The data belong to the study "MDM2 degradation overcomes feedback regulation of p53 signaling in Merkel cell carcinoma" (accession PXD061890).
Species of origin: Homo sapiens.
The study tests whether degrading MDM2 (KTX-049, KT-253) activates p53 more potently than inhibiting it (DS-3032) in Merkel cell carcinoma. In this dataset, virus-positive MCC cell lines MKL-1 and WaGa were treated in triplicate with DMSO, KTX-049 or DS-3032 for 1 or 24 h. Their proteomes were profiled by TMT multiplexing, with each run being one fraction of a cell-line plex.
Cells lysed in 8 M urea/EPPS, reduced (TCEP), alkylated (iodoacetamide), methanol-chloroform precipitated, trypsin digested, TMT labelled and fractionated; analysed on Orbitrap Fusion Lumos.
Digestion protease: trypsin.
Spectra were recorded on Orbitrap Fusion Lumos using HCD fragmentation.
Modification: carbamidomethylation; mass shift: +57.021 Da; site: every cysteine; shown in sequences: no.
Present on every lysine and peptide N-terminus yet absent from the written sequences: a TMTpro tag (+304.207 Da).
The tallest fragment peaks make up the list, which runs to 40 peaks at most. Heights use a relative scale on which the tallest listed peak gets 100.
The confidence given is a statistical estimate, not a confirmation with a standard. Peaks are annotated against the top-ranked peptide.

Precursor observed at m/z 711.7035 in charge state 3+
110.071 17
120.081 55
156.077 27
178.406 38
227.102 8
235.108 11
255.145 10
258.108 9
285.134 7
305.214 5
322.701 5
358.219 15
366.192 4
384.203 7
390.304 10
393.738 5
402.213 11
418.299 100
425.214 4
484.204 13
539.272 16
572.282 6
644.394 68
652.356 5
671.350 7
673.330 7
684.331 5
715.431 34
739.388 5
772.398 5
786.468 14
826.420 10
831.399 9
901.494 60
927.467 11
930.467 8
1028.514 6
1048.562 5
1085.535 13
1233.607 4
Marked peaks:
156.077 → y(1)
255.145 → y(2)
402.213 → y(3)
539.272 → y(4)
652.356 → y(5)
739.388 → y(6)
826.420 → y(7)
927.467 → y(8)
1028.514 → y(9)
1085.535 → y(10)
418.299 → b(1)
644.394 → b(3)
715.431 → b(4)
786.468 → b(5)
901.494 → b(6)
1048.562 → b(7)
384.203 → y(3)-H2O
390.304 → a(1)
227.102 → int PE
258.108 → int AAD
285.134 → int HF
425.214 → int SSLH
484.204 → int PEAAD
110.071 → imm(H)
120.081 → imm(F)
305.214 → intact tag
Sequence: LPEAADFGTTSSLHFVH, probability 99%
Matched intensity: 80%
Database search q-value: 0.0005
Taxon: Homo sapiens
Neutral mass: 2132.089 Da
Peptide ends: one end was not made by the enzyme
Order not fixed by the main ion series: P2-E3